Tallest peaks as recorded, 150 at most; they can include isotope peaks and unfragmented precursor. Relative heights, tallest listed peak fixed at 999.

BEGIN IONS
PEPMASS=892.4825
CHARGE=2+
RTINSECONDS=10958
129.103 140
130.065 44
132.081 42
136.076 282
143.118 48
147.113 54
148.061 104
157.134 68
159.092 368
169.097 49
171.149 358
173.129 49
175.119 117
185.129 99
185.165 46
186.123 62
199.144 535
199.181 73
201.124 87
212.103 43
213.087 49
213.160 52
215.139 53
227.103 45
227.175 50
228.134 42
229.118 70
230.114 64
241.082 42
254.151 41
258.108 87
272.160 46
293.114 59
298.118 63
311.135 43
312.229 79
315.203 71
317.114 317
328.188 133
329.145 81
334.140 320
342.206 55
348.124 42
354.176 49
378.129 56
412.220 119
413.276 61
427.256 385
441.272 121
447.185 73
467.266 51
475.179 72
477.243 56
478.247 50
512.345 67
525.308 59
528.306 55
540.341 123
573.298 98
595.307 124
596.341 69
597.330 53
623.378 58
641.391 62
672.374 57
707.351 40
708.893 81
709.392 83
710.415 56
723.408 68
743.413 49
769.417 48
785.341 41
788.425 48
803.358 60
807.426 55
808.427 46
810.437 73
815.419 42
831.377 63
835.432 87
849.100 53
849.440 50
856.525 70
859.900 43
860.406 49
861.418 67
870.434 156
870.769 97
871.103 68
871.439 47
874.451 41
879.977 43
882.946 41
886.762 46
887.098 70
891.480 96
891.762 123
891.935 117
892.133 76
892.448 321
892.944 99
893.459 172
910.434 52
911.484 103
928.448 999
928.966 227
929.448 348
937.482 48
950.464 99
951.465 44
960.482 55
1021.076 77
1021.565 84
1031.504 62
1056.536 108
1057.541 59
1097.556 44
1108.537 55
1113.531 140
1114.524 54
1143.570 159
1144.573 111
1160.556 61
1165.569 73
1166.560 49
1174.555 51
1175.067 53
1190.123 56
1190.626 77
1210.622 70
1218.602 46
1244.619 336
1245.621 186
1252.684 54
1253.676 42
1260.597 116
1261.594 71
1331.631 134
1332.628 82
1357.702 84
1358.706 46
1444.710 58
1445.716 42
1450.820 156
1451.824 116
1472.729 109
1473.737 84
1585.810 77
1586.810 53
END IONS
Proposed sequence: VVLDITSKPPGTIEWE (confidence 99%)
Chemical formula: C82H130N18O26 | Monoisotopic mass: 1782.9404 Da | Mass error: +5.6 ppm | Intensity explained: 44% | Backbone bonds with an ion: 9 of 15 | Precursor neutral mass: 1782.950 Da | Order not shown by the fragments: P9-E14
What each peak is: 148.061 = y1, 334.140 = y2, 928.448 = y8, 1056.536 = y9, 1143.570 = y10, 1244.619 = y11, 1357.702 = y12, 1472.729 = y13, 1585.810 = y14, 199.144 = b2, 312.229 = b3, 427.256 = b4, 540.341 = b5, 641.391 = b6, 1450.820 = b14, 910.434 = y8-18, 623.378 = b6-18, 710.415 = b7-18, 596.341 = b12-17(2+), 810.437 = b15-17(2+), 171.149 = a2, 512.345 = a5, 185.165 = int(VL-28), 201.124 = int(LD-28), 213.160 = int(VL), 215.139 = int(IT), 229.118 = int(LD), 254.151 = int(GTI-18), 272.160 = int(GTI), 328.188 = int(VLD), 441.272 = int(VLDI), 595.307 = int(PPGTIE), 159.092 = imm(W), 929.448 = y8 iso1, 1057.541 = y9 iso1, 1144.573 = y10 iso1, 1245.621 = y11 iso1, 1358.706 = y12 iso1, 1451.824 = b14 iso1, 1473.737 = y13 iso1, 1586.810 = y14 iso1

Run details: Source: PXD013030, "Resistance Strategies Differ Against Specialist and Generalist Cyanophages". The sample: organism: Synechococcus; treatment: cyanophage infection. Digested with trypsin. Instrument: Q Exactive, HCD.